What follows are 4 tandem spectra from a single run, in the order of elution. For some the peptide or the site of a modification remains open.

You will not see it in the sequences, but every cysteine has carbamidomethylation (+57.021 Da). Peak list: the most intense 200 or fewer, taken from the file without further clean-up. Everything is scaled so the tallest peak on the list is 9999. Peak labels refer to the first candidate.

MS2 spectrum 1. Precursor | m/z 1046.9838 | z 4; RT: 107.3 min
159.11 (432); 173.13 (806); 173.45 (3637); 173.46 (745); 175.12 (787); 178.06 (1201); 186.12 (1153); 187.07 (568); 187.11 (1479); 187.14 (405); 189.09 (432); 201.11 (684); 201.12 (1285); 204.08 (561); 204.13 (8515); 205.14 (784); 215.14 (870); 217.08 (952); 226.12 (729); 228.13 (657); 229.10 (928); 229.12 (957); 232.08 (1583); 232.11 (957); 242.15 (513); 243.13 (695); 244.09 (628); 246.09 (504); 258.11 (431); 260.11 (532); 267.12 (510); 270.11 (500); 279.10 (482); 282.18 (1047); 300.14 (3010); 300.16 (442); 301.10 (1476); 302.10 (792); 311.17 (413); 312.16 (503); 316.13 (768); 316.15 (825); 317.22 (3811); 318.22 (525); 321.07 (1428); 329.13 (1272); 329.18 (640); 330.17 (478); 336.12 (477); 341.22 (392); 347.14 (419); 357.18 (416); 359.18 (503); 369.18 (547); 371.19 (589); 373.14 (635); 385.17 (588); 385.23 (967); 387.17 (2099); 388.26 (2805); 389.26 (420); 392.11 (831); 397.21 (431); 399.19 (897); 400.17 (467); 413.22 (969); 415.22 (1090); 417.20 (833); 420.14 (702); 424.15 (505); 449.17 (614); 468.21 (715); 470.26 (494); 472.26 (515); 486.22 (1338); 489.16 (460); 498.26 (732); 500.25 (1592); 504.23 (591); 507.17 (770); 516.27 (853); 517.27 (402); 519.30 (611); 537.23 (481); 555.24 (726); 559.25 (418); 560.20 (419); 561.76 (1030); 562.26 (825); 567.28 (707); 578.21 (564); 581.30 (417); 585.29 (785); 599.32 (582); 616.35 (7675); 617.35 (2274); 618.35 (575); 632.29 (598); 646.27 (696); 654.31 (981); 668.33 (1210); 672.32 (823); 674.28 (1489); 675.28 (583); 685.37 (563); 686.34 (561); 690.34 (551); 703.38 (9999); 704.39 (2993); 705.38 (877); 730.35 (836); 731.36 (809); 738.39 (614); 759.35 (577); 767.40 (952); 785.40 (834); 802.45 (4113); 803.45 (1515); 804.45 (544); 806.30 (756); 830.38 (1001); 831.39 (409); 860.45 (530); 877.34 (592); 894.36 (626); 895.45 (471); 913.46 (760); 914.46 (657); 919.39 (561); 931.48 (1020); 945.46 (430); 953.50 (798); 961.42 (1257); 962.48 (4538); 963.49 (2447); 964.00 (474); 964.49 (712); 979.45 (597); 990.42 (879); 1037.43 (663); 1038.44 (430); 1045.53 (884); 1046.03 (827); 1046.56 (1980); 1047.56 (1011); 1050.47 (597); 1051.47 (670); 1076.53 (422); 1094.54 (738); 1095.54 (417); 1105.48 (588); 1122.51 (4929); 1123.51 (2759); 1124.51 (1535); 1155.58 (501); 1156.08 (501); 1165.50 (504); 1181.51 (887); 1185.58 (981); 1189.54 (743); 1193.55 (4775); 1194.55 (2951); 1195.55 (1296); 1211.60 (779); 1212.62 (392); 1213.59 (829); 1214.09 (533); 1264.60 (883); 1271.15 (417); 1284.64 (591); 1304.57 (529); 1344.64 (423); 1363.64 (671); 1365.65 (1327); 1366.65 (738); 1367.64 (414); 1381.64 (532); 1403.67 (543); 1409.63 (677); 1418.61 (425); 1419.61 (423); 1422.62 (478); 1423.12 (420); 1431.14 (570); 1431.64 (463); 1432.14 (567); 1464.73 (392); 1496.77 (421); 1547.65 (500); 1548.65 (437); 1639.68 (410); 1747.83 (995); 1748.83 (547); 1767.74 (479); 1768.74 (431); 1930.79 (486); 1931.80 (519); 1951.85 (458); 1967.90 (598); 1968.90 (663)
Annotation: [(204.13, "y2+ +GK"), (317.22, "y3+ +I"), (159.11, "y3++"), (388.26, "y4+ +A"), (519.30, "y5+ +M"), (616.35, "y6+ +P"), (703.38, "y7+ +S"), (802.45, "y8+ +V"), (962.48, "y9+ +C"), (1122.51, "y10+ +C"), (561.76, "y10++"), (1193.55, "y11+ +A"), (187.11, "b2+ +VS"), (415.22, "b4+ +ID"), (516.27, "b5+ +T"), (690.34, "b7+ +SS"), (931.48, "b9+ +LQ"), (1094.54, "b10+ +Y"), (186.12, "y2-H2O+"), (599.32, "y6-NH3+"), (685.37, "y7-H2O+"), (945.46, "y9-NH3+"), (1105.48, "y10-NH3+"), (282.18, "b3-H2O+"), (397.21, "b4-H2O+"), (498.26, "b5-H2O+"), (585.29, "b6-H2O+"), (672.32, "b7-H2O+"), (785.40, "b8-H2O+"), (913.46, "b9-H2O+"), (1076.53, "b10-H2O+"), (173.13, "int. SI-CO"), (187.07, "int. GE"), (189.09, "int. TS"), (201.11, "int. PM-CO"), (201.12, "int. SI"), (204.08, "int. AC-CO"), (217.08, "int. DT"), (226.12, "int. PQ"), (229.10, "int. PM"), (229.12, "int. ID"), (232.08, "int. AC"), (232.11, "int. CV-CO"), (242.15, "int. LQ"), (244.09, "int. EN"), (260.11, "int. CV"), (279.10, "int. DY"), (300.14, "int. PMA"), (302.10, "int. GED"), (311.17, "int. SLQ-H2O"), (312.16, "int. IDT-H2O"), (316.13, "int. SPM"), (316.15, "int. SID"), (321.07, "int. CC"), (329.13, "int. CVS-H2O"), (329.18, "int. SLQ"), (330.17, "int. IDT"), (336.12, "int. DYG"), (347.14, "int. CVS"), (387.17, "int. SPMA"), (392.11, "int. ACC"), (413.22, "int. PMAI"), (417.20, "int. SIDT"), (420.14, "int. CCV"), (449.17, "int. FGED"), (507.17, "int. CCVS"), (559.25, "int. PQFGE"), (674.28, "int. PQFGED"), (205.14, "y2+ 13C"), (318.22, "y3+ 13C"), (389.26, "y4+ 13C"), (517.27, "b5+ 13C"), (562.26, "y10++ 13C"), (617.35, "y6+ 13C"), (675.28, "int. PQFGED 13C"), (704.39, "y7+ 13C"), (705.38, "y7+ 13C2"), (803.45, "y8+ 13C"), (804.45, "y8+ 13C2"), (914.46, "b9-H2O+ 13C"), (963.49, "y9+ 13C"), (964.49, "y9+ 13C2"), (1095.54, "b10+ 13C"), (1123.51, "y10+ 13C"), (1124.51, "y10+ 13C2"), (1194.55, "y11+ 13C"), (1195.55, "y11+ 13C2")]
Top hit: VSIDTSSLQYENDDIM(ox)RPQFGEDYGIACCVSPMAIGK isolated at M+2
Probability correct: 85%
Modified residues: oxidation on M16 | Theoretical neutral mass: 4181.8690 Da | Bonds covered: 16 of 36

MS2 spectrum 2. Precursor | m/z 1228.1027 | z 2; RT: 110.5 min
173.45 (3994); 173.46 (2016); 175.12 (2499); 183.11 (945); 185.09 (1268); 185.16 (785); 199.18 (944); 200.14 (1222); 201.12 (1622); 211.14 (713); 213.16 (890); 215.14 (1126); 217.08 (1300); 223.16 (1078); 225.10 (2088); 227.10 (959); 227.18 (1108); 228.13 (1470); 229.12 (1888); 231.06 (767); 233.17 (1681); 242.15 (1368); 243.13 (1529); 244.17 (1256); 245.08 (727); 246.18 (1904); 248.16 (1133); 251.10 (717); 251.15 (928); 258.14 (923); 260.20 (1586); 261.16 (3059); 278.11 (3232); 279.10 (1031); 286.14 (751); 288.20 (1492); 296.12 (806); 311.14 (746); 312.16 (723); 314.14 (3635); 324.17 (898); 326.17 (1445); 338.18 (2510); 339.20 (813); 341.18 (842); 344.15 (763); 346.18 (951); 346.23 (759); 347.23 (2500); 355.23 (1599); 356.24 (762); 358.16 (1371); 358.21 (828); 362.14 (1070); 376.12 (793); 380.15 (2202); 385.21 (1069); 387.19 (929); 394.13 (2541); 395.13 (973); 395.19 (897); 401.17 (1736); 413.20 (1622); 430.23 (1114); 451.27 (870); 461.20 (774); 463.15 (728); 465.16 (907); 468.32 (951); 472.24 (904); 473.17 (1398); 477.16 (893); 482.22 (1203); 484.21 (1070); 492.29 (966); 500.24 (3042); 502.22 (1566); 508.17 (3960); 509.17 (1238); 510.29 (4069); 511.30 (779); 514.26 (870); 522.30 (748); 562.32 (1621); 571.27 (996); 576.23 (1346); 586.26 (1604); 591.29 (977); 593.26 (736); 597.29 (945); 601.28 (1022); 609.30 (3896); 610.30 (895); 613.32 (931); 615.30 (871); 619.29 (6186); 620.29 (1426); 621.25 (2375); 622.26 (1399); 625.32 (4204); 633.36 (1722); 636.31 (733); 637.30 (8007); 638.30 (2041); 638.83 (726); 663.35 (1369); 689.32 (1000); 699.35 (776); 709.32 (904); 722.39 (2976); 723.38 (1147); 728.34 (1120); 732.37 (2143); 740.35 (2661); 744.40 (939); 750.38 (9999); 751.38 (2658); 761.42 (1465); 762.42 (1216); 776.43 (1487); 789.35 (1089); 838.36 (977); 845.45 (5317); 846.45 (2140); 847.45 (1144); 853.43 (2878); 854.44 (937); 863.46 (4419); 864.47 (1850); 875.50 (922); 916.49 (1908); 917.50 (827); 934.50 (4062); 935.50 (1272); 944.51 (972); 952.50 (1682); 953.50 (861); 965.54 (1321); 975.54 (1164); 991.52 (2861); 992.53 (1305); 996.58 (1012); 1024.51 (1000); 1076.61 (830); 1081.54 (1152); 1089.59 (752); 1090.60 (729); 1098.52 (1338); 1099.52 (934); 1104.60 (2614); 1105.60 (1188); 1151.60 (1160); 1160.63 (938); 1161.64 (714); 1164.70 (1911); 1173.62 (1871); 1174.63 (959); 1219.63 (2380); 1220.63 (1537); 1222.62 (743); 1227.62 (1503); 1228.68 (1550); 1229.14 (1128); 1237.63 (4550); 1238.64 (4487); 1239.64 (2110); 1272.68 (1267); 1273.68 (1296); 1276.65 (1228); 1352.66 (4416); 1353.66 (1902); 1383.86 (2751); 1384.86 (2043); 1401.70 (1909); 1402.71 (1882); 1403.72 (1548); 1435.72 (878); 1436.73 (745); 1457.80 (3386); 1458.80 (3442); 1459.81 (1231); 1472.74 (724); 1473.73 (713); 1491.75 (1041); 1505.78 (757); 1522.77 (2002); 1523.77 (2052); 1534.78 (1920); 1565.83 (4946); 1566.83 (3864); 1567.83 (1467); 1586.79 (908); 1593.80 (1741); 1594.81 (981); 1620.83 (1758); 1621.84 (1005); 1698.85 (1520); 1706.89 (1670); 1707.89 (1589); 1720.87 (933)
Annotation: [(248.16, "y2+ +TK"), (562.32, "y5+ +SNI"), (633.36, "y6+ +A"), (761.42, "y7+ +Q"), (975.54, "y9+ +TI"), (1089.59, "y10+ +N"), (1160.63, "y11+ +A"), (231.06, "b2+ +DD"), (394.13, "b3+ +Y"), (508.17, "b4+ +N"), (621.25, "b5+ +I"), (744.40, "y7-NH3+"), (376.12, "b3-H2O+"), (593.26, "a5+"), (395.13, "b3+ 13C"), (509.17, "b4+ 13C"), (622.26, "b5+ 13C"), (762.42, "y7+ 13C"), (1090.60, "y10+ 13C"), (1161.64, "y11+ 13C")]
Top hit: DDYNILSVMN(deam)QANTIQASNITK isolated at M+1
Probability correct: 35%
Not ruled out: DDYNILSVMNQAN(deam)TIQASNITK isolated at M+1 - 20%; DDYNILSVMNQANTIQASNITK isolated at M+2 - 15%; DDYNILSVMNQ(deam)ANTIQASNITK isolated at M+1 - 5%

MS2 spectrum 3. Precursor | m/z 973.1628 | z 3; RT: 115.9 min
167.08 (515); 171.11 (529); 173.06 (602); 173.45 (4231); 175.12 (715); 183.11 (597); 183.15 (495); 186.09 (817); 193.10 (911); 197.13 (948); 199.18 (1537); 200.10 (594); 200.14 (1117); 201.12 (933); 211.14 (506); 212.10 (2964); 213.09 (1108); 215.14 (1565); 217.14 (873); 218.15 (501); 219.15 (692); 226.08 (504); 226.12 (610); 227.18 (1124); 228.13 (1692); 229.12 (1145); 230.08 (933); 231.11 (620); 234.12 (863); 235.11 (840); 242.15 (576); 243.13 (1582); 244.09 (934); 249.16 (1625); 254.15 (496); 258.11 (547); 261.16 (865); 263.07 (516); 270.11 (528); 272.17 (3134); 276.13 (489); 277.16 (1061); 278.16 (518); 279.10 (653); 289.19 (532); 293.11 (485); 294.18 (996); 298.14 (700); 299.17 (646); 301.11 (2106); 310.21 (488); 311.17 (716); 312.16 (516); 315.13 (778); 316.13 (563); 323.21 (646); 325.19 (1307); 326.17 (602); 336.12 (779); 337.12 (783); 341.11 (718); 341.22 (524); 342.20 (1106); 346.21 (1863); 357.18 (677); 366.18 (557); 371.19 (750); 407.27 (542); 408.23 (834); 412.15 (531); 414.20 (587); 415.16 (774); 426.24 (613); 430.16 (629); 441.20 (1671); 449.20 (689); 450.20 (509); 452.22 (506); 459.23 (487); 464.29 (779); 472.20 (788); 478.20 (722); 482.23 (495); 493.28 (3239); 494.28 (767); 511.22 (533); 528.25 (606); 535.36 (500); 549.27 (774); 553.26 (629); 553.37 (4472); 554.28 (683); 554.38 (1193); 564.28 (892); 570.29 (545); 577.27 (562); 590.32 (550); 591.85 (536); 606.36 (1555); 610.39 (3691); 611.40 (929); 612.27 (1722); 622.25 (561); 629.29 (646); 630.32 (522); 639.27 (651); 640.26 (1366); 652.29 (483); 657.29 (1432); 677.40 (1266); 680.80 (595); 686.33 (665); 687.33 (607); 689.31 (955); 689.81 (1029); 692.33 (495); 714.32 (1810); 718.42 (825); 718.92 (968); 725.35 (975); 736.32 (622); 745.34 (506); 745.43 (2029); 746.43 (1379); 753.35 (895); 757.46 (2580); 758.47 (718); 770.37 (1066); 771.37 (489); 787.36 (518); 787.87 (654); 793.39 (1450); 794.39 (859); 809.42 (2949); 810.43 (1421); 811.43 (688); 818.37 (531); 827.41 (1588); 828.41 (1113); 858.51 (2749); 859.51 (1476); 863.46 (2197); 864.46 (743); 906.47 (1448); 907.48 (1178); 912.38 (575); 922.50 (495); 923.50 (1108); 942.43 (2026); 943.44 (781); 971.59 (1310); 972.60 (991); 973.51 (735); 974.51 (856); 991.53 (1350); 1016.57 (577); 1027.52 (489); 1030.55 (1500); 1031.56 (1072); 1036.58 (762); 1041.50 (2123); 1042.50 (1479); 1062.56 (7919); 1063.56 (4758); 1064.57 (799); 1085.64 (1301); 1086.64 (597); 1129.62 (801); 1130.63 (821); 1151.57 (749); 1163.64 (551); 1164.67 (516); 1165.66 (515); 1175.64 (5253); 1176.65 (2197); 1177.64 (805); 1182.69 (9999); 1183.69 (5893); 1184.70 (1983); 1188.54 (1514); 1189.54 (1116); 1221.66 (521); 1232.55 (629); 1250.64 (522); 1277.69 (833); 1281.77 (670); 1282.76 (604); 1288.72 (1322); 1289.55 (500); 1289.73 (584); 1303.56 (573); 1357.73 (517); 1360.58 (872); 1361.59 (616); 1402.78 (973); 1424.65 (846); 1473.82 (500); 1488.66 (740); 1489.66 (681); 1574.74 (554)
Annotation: [(553.37, "y5+"), (610.39, "y6+ +G"), (757.46, "y7+ +F"), (858.51, "y8+ +T"), (1085.64, "y10+ +NL"), (1182.69, "y11+ +P"), (591.85, "y11++"), (1281.77, "y12+ +V"), (200.10, "b3+ +AGA"), (315.13, "b4+ +D"), (478.20, "b5+ +Y"), (577.27, "b6+ +V"), (714.32, "b7+ +H"), (827.41, "b8+ +I"), (942.43, "b9+ +D"), (1041.50, "b10+ +V"), (1188.54, "b11+ +M(ox)"), (1303.56, "b12+ +D"), (652.29, "b12++"), (1360.58, "b13+ +G"), (680.80, "b13++"), (1488.66, "b14+ +Q"), (818.37, "b15++ +F"), (1164.67, "y11-H2O+"), (1165.66, "y11-NH3+"), (1424.65, "b14-CH4SO+"), (450.20, "a5+"), (549.27, "a6+"), (686.33, "a7+"), (244.09, "int. GAD"), (294.18, "int. PPV"), (301.11, "int. DGQ"), (310.21, "int. PVI"), (311.17, "int. VPN"), (325.19, "int. PNL"), (366.18, "int. HID"), (407.27, "int. PPVI"), (426.24, "int. PNLT"), (449.20, "int. ADYV"), (630.32, "int. PNLTFG"), (554.38, "y5+ 13C"), (611.40, "y6+ 13C"), (687.33, "a7+ 13C"), (758.47, "y7+ 13C"), (828.41, "b8+ 13C"), (859.51, "y8+ 13C"), (943.44, "b9+ 13C"), (1042.50, "b10+ 13C"), (1086.64, "y10+ 13C"), (1183.69, "y11+ 13C"), (1184.70, "y11+ 13C2"), (1189.54, "b11+ 13C"), (1361.59, "b13+ 13C"), (1489.66, "b14+ 13C")]
Top hit: AGADYVHIDVM(ox)DGQFVPNLTFGPPVIK isolated at M+1
Probability correct: 99%
Modified residues: oxidation on M11 | Theoretical neutral mass: 2915.4528 Da | Bonds covered: 19 of 26

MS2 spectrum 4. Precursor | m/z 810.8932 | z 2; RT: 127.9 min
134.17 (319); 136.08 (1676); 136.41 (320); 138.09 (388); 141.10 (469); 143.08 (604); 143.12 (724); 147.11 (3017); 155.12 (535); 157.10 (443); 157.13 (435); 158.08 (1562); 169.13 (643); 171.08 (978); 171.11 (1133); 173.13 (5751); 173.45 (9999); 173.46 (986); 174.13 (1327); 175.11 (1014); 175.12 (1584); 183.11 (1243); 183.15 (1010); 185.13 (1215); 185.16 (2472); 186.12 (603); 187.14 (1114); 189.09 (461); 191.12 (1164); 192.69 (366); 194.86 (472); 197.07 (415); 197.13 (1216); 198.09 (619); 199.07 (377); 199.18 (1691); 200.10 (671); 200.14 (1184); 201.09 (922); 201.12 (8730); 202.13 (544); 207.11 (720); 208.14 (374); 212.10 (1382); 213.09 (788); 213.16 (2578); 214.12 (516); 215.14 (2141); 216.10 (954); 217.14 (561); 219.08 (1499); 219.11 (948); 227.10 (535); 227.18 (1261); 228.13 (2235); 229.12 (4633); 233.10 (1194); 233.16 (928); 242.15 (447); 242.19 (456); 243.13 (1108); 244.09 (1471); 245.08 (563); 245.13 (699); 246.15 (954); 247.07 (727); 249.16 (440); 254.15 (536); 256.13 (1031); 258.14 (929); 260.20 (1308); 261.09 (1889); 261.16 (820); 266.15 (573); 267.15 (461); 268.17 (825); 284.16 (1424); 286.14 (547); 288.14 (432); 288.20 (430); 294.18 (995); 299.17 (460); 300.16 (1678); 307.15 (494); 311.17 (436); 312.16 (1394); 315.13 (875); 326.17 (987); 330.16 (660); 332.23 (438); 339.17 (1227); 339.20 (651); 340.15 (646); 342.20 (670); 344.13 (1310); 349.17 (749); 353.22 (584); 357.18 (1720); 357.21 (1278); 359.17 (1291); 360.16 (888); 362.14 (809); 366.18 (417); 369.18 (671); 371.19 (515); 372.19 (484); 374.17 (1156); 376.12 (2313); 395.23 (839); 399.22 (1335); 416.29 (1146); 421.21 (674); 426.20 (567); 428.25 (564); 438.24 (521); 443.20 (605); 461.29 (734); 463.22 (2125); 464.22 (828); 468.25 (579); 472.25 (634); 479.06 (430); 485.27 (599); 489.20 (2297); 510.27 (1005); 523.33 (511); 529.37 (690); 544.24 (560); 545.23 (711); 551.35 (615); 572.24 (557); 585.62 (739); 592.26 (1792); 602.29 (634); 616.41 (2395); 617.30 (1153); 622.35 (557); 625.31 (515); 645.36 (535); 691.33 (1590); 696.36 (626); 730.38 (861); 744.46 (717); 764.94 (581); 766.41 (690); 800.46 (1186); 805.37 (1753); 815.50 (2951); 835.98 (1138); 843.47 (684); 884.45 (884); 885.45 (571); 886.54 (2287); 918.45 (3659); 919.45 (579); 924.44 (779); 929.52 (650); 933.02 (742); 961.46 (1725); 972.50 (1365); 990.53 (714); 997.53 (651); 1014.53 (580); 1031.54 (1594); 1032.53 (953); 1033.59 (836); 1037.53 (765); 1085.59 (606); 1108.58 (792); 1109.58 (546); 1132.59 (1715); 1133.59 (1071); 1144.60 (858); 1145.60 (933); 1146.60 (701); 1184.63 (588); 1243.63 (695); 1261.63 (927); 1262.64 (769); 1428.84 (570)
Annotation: [(147.11, "y1+ +K"), (349.17, "y3+ +SD"), (463.22, "y4+ +N"), (592.26, "y5+ +E"), (691.33, "y6+ +V"), (805.37, "y7+ +N"), (918.45, "y8+ +L"), (1031.54, "y9+ +I"), (1132.59, "y10+ +T"), (1261.63, "y11+ +E"), (229.12, "b2+ +N(deam)L"), (360.16, "b3+ +M"), (489.20, "b4+ +E"), (1243.63, "y11-H2O+"), (572.24, "b5-H2O+"), (201.12, "a2+"), (344.13, "int. MET-H2O"), (362.14, "int. MET"), (374.17, "int. LME"), (202.13, "a2+ 13C"), (464.22, "y4+ 13C"), (919.45, "y8+ 13C"), (1032.53, "y9+ 13C"), (1133.59, "y10+ 13C"), (1262.64, "y11+ 13C")]
Top hit: N(deam)LMETILNVENSDK
Probability correct: 98%
Modified residues: deamidation on N1 | Theoretical neutral mass: 1619.7713 Da | Bonds covered: 11 of 13

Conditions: The sample analysed here came from Fusobacterium nucleatum subsp. nucleatum ATCC 23726. Experimental condition: strain: ATCC 23726; material: cells; genome: NZ_CP028109.1. Proteins were subjected to digestion with trypsin. Measured on Orbitrap Fusion (HCD).